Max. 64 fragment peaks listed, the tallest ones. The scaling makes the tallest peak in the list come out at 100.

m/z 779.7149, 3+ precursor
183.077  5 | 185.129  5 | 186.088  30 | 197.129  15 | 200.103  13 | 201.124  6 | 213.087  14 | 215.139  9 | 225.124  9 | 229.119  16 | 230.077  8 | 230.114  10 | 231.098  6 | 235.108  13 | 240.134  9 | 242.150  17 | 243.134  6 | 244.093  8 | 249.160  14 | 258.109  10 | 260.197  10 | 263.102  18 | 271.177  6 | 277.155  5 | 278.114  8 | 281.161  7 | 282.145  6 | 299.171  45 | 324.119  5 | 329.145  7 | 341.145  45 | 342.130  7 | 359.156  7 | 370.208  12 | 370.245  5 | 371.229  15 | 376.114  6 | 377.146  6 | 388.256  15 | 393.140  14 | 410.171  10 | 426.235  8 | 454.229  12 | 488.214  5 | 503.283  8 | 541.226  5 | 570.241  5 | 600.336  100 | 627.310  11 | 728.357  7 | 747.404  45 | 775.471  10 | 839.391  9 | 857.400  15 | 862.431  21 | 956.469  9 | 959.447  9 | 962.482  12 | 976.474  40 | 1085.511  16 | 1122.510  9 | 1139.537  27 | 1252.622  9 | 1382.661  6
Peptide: NALAQETEVELYNDFPDQIK (almost certain, 99%)
Mods: none | Mass error: +2.4 ppm | Cleavages seen: 16 of 19 | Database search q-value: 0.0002 | Observed mass: 2336.123 Da
Matched peaks:
260.20	y2 +IK
388.26	y3 +Q
503.28	y4 +D
600.34	y5 +P
747.40	y6 +F
862.43	y7 +D
976.47	y8 +N
1139.54	y9 +Y
1252.62	y10 +L
186.09	b2 +NA
299.17	b3 +L
370.21	b4 +A
627.31	b6 +QE
728.36	b7 +T
857.40	b8 +E
956.47	b9 +V
1085.51	b10 +E
370.25	y3-H2O
371.23	y3-NH3
959.45	y8-NH3
1122.51	y9-NH3
281.16	b3-H2O
282.15	b3-NH3
839.39	b8-H2O
271.18	a3
185.13	internal AL
200.10	internal AQ
201.12	internal EV-CO
213.09	internal PD
215.14	internal EL-CO
225.12	internal EL-H2O
229.12	internal EV
230.08	internal ND
230.11	internal QE-CO
231.10	internal ET
235.11	internal DF-CO
242.15	internal QI
243.13	internal EL
244.09	internal DQ
249.16	internal LY-CO
258.11	internal QE
263.10	internal DF
277.16	internal LY
278.11	internal YN
329.15	internal AQE
341.15	internal PDQ
359.16	internal QET
377.15	internal NDF
393.14	internal YND
454.23	internal PDQI
488.21	internal FPDQ

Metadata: Protease used: trypsin. The instrument was Q Exactive.